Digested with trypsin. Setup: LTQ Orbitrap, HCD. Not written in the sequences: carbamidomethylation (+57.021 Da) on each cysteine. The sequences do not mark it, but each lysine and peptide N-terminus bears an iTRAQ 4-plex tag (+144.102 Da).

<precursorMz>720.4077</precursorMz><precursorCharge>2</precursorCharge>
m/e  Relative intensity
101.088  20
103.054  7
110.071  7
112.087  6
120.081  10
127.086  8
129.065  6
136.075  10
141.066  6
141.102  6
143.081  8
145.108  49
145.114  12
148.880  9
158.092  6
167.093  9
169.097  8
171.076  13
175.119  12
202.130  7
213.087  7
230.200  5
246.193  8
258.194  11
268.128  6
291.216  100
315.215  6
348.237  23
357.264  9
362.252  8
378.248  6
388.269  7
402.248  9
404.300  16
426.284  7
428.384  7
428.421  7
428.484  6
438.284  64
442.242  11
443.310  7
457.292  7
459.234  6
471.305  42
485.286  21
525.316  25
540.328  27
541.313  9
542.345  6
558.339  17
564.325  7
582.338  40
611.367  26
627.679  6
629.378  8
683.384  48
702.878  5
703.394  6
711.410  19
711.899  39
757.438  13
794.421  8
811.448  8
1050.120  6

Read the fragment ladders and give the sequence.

The 2+ precursor ion, m/z 720.4077, has neutral mass 1438.801 Da.

y-ion ladder, read starting at the C-terminus, from H2O plus a proton (19.018):
y1 291.216: +272.198 = K(+144.10)
y2 438.284: +147.068 = F
y3 525.316: +87.032 = S
y4 582.338: +57.022 = G
y5 683.384: +101.046 = T
y6 811.448: +128.064 = Q
What remains between the final y ion and the whole peptide (MH+)? 628.36 = a stretch of undetermined residues

Here is the b series, read from the N-terminus and starting from a proton (1.007):
b1 258.194: +257.187 = L/I with the terminal +144.10
b2 357.264: +99.070 = V
b3 471.305: +114.041 = N
b4 558.339: +87.034 = S
b5 629.378: +71.039 = A
b6 757.438: +128.060 = Q

Answer: the peptide is IVNSAQTGSFK, with calculated mass 1438.802 Da. The steps do not tell L from I, so the letters chosen there are not shown by the ladders.

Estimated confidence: 99%
Peak identities: 120.081 [Imm-F]; 145.108 [intact tag]; 230.200 [a1]; 258.194 [b1]; 291.216 [y1]; 357.264 [b2]; 438.284 [y2]; 443.310 [a3]; 471.305 [b3]; 525.316 [y3]; 540.328 [b4-H2O]; 541.313 [b4-NH3]; 558.339 [b4]; 564.325 [y4-H2O]; 582.338 [y4]; 611.367 [b5-H2O]; 629.378 [b5]; 683.384 [y5]; 711.410 [precursor-H2O++]; 711.899 [precursor-NH3++]; 757.438 [b6]; 794.421 [y6-NH3]; 811.448 [y6]